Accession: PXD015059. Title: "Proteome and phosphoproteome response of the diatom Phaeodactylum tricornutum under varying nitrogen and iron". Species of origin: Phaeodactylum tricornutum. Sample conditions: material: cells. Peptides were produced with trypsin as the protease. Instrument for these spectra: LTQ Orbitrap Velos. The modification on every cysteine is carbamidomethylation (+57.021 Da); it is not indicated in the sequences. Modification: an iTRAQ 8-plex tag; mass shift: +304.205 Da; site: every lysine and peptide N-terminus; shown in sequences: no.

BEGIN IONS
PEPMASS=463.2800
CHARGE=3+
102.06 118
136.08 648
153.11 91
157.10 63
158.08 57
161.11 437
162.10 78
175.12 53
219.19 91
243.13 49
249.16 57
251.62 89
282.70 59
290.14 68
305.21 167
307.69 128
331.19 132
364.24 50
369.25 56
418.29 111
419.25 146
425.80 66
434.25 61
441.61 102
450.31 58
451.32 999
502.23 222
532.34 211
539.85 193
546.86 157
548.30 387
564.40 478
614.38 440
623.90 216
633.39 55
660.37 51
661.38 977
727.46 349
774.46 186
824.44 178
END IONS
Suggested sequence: DVAAYIK
Reliability: 0.60
Marked peaks: 136.08: immonium Y, 282.70: y2++, 305.21: intact tag, 364.24: y3++, 451.32: y1, 564.40: y2, 633.39: a4, 661.38: b4, 727.46: y3, 824.44: b5